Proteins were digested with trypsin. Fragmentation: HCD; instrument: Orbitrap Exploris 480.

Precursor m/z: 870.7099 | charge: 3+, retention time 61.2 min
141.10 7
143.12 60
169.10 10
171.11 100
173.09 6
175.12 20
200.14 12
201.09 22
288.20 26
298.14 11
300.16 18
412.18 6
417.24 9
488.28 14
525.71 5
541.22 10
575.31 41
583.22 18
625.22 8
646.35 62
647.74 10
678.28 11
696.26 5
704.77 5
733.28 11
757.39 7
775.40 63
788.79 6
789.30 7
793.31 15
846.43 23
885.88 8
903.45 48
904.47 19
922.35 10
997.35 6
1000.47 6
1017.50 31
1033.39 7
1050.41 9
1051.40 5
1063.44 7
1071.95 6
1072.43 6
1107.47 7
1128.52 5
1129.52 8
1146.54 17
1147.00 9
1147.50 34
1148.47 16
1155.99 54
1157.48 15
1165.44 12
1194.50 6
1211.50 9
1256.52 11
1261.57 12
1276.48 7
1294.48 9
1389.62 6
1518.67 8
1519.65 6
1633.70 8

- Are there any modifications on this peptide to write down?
  None to report.

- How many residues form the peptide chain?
  It contains 24 residues.

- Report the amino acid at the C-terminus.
  Arginine, R.

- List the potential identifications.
  VAEPAENEHDEQDENGAEASAELR
Confidence: secure

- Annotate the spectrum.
  171.11 b_2; 775.40 y_7; 646.35 y_6; 143.12 a_2; 1155.99 y_21 2+; 903.45 y_9; 575.31 y_5; 1017.50 y_10; 288.20 y_2; 846.43 y_8; 201.09 internal AE; 175.12 y_1; 300.16 b_3; 1146.54 y_11; 488.28 y_4; 1261.57 y_12; 298.14 internal AEP; 678.28 internal PAENEH; 169.10 internal PA; 541.22 internal PAENE; 417.24 y_3; 1211.50 y_22-H2O 2+; 885.88 y_16 2+; 1633.70 y_15; 1129.52 y_11-NH3; 1518.67 y_14; 1107.47 y_20 2+; 141.10 internal PA-CO; 757.39 y_7-H2O; 1063.44 y_19-NH3 2+; 173.09 internal AE-CO; 1389.62 y_13; 1000.47 y_10-NH3; 1071.95 y_19 2+; 412.18 internal PAEN; 1128.52 y_11-H2O

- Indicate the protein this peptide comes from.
  Moesin (Msn, P26041), residues 472 to 495.

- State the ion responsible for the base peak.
  m/z 171.11: b_2, the first 2 residues (VA), charge 1+.

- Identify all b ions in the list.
  b2 and b3.

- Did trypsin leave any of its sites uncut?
  Missed cleavages: none.